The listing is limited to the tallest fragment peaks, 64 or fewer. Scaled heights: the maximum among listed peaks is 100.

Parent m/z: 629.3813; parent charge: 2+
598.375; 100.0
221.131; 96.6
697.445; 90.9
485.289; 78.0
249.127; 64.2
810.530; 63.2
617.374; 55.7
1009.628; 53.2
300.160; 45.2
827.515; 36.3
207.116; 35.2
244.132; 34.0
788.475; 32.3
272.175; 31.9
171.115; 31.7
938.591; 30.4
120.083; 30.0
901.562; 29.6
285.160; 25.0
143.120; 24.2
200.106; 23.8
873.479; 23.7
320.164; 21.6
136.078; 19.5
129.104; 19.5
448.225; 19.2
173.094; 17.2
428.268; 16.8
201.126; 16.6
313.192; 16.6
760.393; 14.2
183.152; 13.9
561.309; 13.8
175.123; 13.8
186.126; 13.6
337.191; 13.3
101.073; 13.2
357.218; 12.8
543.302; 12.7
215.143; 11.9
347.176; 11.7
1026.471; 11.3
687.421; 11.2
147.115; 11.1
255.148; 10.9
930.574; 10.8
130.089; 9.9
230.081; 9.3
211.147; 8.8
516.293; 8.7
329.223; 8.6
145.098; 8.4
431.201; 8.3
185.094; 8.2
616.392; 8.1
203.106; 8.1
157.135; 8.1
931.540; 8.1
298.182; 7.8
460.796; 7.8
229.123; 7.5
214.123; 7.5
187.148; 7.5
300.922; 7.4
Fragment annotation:
175.123 y1 +R
272.175 y2 +P
428.268 y4 +GV
485.289 y5 +G
598.375 y6 +I
697.445 y7 +V
810.530 y8 +L
938.591 y9 +Q
1009.628 y10 +A
249.127 b2 +TF
320.164 b3 +A
448.225 b4 +Q
561.309 b5 +L
255.148 y2-17
431.201 b4-17
543.302 b5-18
221.131 a2
143.120 internal-IG-28
171.115 internal-IG
200.106 internal-AQ
214.123 internal-GGV
313.192 internal-AQL
347.176 internal-FAQ
101.073 imm. Q
120.083 imm. F
Potential peptides:
#1 TFAQLVIGGVPR - 0.99
Mods: none | Precursor mass error: +19.0 ppm | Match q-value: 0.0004 | Measured neutral mass: 1256.748 Da | Termini: one end was not made by the enzyme | Order not shown by the fragments: T1-F2, G9-V10

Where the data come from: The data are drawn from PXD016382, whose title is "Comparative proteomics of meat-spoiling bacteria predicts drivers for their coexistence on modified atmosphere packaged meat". The digest was prepared with trypsin. Precursors were fragmented using HCD; instrument: Q Exactive HF-X.